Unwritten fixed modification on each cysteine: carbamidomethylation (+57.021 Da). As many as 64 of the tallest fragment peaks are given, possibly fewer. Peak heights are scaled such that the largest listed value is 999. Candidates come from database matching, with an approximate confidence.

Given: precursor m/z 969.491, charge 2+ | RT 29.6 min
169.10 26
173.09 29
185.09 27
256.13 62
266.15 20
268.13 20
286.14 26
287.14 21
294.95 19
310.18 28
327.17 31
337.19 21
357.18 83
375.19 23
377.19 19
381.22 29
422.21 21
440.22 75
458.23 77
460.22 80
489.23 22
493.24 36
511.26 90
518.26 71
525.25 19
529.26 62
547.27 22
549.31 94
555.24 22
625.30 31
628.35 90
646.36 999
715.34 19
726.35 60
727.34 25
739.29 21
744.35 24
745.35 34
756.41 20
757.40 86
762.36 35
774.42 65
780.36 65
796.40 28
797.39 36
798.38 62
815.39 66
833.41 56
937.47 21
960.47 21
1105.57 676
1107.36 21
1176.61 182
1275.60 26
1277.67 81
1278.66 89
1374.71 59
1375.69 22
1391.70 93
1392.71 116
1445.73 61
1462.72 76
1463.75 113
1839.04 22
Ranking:
* ATTTTANTAPAYQPPAAYK, firm
PTMs: none; Chemical formula: C86H132N22O29; Monoisotopic mass: 1936.9531 Da; Share of listed intensity explained: 74%; Source protein: Claudin-14 (CLDN14, O95500); Position in protein: 200-218; Protein's organism: Homo sapiens; Stretches of unproven order: A1-T2, P10-A11, P15-A16, Y18-K19
Ion assignments:
169.10 26 int(AP)
173.09 29 b2
185.09 27 ?
256.13 62 b3-H2O
266.15 20 int(PPA)
268.13 20 ?
286.14 26 ?
287.14 21 int(TAN)
294.95 19 ?
310.18 28 y2
327.17 31 ?
337.19 21 int(PPAA)
357.18 83 b4-H2O
375.19 23 b4
377.19 19 ?
381.22 29 y3
422.21 21 ?
440.22 75 ?
458.23 77 b5-H2O
460.22 80 int(PAYQ)
489.23 22 ?
493.24 36 ?
511.26 90 ?
518.26 71 ?
525.25 19 ?
529.26 62 b6-H2O
547.27 22 b6
549.31 94 y5
555.24 22 ?
625.30 31 ?
628.35 90 ?
646.36 999 y6
715.34 19 ?
726.35 60 ?
727.34 25 ?
739.29 21 ?
744.35 24 b8-H2O
745.35 34 b8-NH3
756.41 20 ?
757.40 86 y7-NH3
762.36 35 b8
774.42 65 y7
780.36 65 ?
796.40 28 ?
797.39 36 ?
798.38 62 ?
815.39 66 b9-H2O
833.41 56 b9
937.47 21 y8
960.47 21 ?
1105.57 676 y10
1107.36 21 ?
1176.61 182 y11
1275.60 26 b13-NH3
1277.67 81 y12
1278.66 89 y12+i
1374.71 59 ?
1375.69 22 ?
1391.70 93 y13
1392.71 116 y13+i
1445.73 61 y14-NH3
1462.72 76 y14
1463.75 113 ?
1839.04 22 ?

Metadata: Sampled organism(s): Homo sapiens. Enzyme: trypsin. Ion dissociation was performed by HCD.